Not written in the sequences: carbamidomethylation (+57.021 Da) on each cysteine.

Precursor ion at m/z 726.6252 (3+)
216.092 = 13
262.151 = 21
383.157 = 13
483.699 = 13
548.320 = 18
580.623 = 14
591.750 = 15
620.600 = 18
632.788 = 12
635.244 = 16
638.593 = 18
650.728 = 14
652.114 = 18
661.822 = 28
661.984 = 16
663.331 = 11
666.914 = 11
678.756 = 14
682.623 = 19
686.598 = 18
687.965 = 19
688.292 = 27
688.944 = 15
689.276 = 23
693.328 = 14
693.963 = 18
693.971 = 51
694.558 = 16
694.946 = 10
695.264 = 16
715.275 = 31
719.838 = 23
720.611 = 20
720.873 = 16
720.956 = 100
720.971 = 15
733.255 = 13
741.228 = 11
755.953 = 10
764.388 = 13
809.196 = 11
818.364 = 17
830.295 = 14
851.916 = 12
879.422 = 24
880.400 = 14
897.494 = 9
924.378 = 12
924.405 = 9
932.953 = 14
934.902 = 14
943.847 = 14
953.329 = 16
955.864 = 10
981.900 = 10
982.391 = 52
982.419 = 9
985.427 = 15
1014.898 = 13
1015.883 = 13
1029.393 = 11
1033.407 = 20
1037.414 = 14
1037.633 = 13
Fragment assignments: 764.388 -> y6, 879.422 -> y7 +D, 661.822 -> y11^2+, 924.378 -> y15^2+, 981.900 -> y16^2+ +D, 818.364 -> y14-H3PO4^2+, 693.963 -> parent-H3PO4^3+, 720.956 -> parent-NH3^3+
Leading candidate: NTDNS(+79.97)EDSRAEDNFNLEK
Assignment confidence: strong
PTMs: phosphorylation on S5
Formula: C83H129N26O41P
Theoretical neutral mass: 2176.8546 Da
Error: -0.4 ppm
Share of listed intensity explained: 19%
Bond coverage: 5 of 17
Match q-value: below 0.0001
Species: Homo sapiens
Neutral mass: 2176.854 Da

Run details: Sample from Homo sapiens. Conditions of this sample: strain: HEK293T; material: cell lysate; extract: TiO2 phosphopeptide enrichment. The peptides come from proteins digested with trypsin.